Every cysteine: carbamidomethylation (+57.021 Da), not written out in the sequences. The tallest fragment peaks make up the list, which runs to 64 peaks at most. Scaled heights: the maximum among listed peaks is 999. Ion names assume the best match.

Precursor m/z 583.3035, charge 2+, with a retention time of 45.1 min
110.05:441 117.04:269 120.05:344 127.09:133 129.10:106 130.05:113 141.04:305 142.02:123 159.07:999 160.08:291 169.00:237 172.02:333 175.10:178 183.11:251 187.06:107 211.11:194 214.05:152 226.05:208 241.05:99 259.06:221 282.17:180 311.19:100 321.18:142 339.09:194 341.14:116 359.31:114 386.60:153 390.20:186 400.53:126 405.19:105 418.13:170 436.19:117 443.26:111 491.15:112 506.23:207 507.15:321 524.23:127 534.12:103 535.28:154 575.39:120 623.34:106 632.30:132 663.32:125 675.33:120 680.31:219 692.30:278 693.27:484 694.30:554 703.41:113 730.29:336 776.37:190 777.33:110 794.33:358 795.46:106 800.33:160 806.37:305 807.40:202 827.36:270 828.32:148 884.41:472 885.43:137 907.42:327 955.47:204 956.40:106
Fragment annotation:
390.20	y3+
534.12	y5+
730.29	y7+
827.36	y8+
884.41	y9+
955.47	y10+
211.11	b2+
282.17	b3+
339.09	b4+
436.19	b5+
632.30	b7+
776.37	b9+
321.18	b4-H2O+
418.13	b5-H2O+
183.11	a2+
311.19	a4+
110.05	imm. H
120.05	imm. F
777.33	b9+ iso1
828.32	y8+ iso1
885.43	y9+ iso1
956.40	y10+ iso1
Peptide call: LPAGPPVSGHFS
Conf.: firm
Runners-up: n/a
Modifications: none
Molecular formula: C54H80N14O15
Theoretical neutral mass: 1164.5928 Da
Error: -0.3 ppm
Intensity explained: 33%
Backbone bonds with an ion: 6 of 11
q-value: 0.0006
Precursor neutral mass: 1164.592 Da
Cleavage: one end was not made by the enzyme
Residues whose order the peaks leave open: L1-P2, P6-V7, S8-G9, H10-S12

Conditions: Enzymatic digestion was performed using trypsin. The peptide ions were fragmented by HCD. Expect fragment mass errors of up to 0.5 m/z.